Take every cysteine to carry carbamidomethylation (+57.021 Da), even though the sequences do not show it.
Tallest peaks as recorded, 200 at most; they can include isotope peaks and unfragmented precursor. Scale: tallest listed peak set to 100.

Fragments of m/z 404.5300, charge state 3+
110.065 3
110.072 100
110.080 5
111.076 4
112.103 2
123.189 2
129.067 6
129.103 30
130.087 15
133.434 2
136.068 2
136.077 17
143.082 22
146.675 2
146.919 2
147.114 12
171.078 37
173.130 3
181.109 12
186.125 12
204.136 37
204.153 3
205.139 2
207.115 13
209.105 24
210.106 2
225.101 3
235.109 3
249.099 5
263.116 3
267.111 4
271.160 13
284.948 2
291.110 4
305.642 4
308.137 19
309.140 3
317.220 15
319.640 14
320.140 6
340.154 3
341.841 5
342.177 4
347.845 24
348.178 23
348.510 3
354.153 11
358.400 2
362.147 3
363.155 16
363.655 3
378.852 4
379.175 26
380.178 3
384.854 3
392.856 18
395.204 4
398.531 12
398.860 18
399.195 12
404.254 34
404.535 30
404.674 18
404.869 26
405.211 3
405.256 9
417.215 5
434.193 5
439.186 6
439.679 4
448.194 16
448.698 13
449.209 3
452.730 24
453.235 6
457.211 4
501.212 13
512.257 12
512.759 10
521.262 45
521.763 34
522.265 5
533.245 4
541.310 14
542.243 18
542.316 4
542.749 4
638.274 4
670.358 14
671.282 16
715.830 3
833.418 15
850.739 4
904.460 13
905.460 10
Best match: [+42.0106]-QHAYEHSLGK
How sure: high
Intensity explained: 80%
Organism: Homo sapiens
Neutral mass: 1210.568 Da
Peak assignments:
* 110.07 = imm H
* 521.26 = y9(2+)
* 204.14 = y2
* 171.08 = b1
* 521.76 = y9(2+) M+1
* 129.10 = y1-H2O
* 404.54 = p(3+)
* 379.18 = b3
* 404.87 = p(3+) M+1
* 209.11 = HA internal
* 347.85 = y9(3+)
* 452.73 = y8(2+)
* 348.18 = y9(3+) M+1
* 143.08 = a1
* 308.14 = b2
* 398.86 = p-NH3(3+)
* 542.24 = b4
* 136.08 = imm Y
* 448.19 = b7(2+)
* 671.28 = b5
* 833.42 = y7
* 317.22 = y3
* 130.09 = y1-NH3
* 670.36 = y6
* 541.31 = y5
* 271.16 = y5(2+)
* 207.12 = AY-CO internal
* 501.21 = HAYE internal
* 904.46 = y8
* 448.70 = b7(2+) M+1
* 398.53 = p-H2O(3+)
* 147.11 = y1
* 181.11 = HA-CO internal
* 512.26 = y9-H2O(2+)
* 399.20 = p-NH3(3+) M+1
* 186.13 = y2-H2O
* 512.76 = y9-H2O(2+) M+1
* 905.46 = y8 M+1
* 453.24 = y8(2+) M+1
* 439.19 = b7-H2O(2+)
* 522.27 = y9(2+) M+2
* 417.22 = y7(2+)
* 249.10 = EH-H2O internal
* 439.68 = b7-NH3(2+)
* 542.32 = y5 M+1
* 533.25 = b9(2+)
* 291.11 = b2-NH3
* 395.20 = HSLG internal
* 267.11 = EH internal
* 111.08 = imm H M+1
* 225.10 = HS internal
* 309.14 = b2 M+1
* 235.11 = AY internal
* 362.15 = b3-NH3
* 380.18 = b3 M+1
* 348.51 = y9(3+) M+2
* 205.14 = y2 M+1
* 210.11 = HA internal M+1

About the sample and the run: Sample source (organism): Homo sapiens. The digestion used trypsin. Dissociation method: HCD.